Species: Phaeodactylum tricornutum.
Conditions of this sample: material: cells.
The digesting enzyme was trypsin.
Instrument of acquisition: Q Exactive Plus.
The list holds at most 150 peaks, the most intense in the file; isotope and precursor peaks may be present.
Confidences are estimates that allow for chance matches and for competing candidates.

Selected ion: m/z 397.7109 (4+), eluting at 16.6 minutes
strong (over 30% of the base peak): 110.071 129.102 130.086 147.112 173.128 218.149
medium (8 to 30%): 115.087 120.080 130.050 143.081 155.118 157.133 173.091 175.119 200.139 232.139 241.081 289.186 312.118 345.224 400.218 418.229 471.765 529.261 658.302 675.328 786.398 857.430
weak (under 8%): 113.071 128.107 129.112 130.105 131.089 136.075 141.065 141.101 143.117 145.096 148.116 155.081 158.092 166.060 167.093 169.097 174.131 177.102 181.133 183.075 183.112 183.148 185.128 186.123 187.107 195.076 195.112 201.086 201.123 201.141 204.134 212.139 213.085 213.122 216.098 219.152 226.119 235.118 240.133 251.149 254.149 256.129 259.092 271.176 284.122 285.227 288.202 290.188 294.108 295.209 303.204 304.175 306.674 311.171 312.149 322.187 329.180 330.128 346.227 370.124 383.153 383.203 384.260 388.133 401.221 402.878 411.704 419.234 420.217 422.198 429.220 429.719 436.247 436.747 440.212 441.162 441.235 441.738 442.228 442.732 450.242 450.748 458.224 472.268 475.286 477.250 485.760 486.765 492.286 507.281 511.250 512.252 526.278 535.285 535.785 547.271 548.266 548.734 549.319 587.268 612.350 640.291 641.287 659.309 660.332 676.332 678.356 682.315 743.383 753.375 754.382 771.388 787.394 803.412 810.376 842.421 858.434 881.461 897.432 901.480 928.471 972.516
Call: KAEEEAKIAAEEAAK
Confidence: firm
Calculated mass: 1586.8152 Da; Bond coverage: 13 of 14; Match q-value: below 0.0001; Protein match: Uncharacterized protein (PHATRDRAFT_42911, B7FQ00); Organism: Phaeodactylum tricornutum; Precursor neutral mass: 1586.814 Da; Order not shown by the fragments: K1-A2
Peak identities: 129.102 [y(1)-H2O] | 130.086 [y(1)-NH3] | 131.089 [y(1)-NH3 iso1] | 145.096 [y(3)^2] | 147.112 [y(1)] | 148.116 [y(1) iso1] | 183.112 [b(2)-NH3] | 200.139 [b(2)] | 201.123 [y(2)-NH3] | 201.141 [b(2) iso1] | 218.149 [y(2)] | 219.152 [y(2) iso1] | 271.176 [y(3)-H2O] | 289.186 [y(3)] | 290.188 [y(3) iso1] | 311.171 [b(3)-H2O] | 312.118 [int(AEE-H2O)] | 329.180 [b(3)] | 330.128 [int(AEE)] | 370.124 [int(EEE-H2O)] | 384.260 [int(AKIA)] | 388.133 [int(EEE)] | 400.218 [y(4)-H2O] | 401.221 [y(4)-H2O iso1] | 418.229 [y(4)] | 419.234 [y(4) iso1] | 440.212 [b(4)-H2O] | 441.235 [b(8)-H2O^2] | 441.738 [b(8)-H2O^2 iso1] | 450.242 [b(8)^2] | 450.748 [b(8)^2 iso1] | 458.224 [b(4)] | 477.250 [b(9)-NH3^2] | 485.760 [b(9)^2] | 529.261 [y(5)-H2O] | 547.271 [y(5)] | 587.268 [b(5)] | 640.291 [b(6)-H2O] | 658.302 [b(6)] | 659.309 [b(6) iso1] | 786.398 [b(7)] | 787.394 [b(7) iso1]